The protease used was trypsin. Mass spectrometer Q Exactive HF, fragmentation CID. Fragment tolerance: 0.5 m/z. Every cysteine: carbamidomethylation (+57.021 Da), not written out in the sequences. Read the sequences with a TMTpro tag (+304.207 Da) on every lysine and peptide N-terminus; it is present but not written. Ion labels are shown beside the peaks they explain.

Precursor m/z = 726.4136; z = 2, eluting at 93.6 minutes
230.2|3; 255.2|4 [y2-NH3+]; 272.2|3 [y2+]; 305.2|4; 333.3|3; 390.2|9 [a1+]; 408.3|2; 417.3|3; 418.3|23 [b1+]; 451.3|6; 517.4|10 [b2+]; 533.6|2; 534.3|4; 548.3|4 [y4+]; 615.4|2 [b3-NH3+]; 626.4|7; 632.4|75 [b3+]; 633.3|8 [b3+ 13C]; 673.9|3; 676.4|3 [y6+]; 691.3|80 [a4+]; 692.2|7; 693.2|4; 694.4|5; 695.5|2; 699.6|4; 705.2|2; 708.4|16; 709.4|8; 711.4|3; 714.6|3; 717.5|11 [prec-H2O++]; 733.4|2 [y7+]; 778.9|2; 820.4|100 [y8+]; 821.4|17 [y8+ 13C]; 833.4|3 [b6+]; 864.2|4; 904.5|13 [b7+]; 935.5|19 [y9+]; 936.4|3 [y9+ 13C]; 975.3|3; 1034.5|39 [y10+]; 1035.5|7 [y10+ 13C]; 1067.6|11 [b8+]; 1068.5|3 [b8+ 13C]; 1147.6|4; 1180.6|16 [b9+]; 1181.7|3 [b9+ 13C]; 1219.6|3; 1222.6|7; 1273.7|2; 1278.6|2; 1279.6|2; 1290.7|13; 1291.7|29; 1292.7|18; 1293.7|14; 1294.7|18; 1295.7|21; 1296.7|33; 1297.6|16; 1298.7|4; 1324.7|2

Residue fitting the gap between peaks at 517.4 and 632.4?
A difference of 115.0 is observed; it matches aspartate (D), residue mass 115.0.

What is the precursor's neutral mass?
Using (m/z − 1.00728) × 2, the mass is 1450.813 Da.

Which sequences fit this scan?
LVDSGGAYLPR (99%)

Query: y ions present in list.
y2, y4, y6, y7, y8, y9 and y10.

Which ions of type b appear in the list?
b1, b2, b3, b6, b7, b8 and b9.

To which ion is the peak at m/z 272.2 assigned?
Assignment for m/z 272.2: y2+, i.e. the last 2 residues (PR), charge 1+.

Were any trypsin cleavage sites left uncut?
The peptide contains none.